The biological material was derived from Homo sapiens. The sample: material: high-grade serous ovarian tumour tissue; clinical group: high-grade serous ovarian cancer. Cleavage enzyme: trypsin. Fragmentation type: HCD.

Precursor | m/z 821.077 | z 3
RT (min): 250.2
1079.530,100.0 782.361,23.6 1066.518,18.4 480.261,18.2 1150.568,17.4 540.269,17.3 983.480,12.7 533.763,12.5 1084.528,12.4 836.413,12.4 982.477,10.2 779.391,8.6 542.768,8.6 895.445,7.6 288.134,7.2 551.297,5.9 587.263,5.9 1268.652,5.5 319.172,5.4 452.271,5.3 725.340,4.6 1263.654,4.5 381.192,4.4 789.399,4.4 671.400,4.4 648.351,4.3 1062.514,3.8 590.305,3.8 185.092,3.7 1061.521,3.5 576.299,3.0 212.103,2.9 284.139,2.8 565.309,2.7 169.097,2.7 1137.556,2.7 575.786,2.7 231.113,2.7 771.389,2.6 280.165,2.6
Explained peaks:
169.097  int(PA)
185.092  int(PS)
212.103  b2
284.139  int(PW)
319.172  y3
381.192  int(PPW)
480.261  int(PPWV)
540.269  y10^2
551.297  int(PWVPA)
565.309  y5
575.786  y11^2
648.351  int(PPWVPA)
725.340  y6
782.361  y7
895.445  y8
982.477  y9
1061.521  y10-18
1079.530  y10
1150.568  y11
1263.654  y12
Match: (carb)-APPWVPAMGFTLAPSLGC(cam)FVGSR (0.90)
Mods: carbamylation on the N-terminus and carbamidomethylation on C18 | Molecular formula: C113H169N29O29S2 | Calculated mass: 2460.2082 Da | Share of listed intensity explained: 64%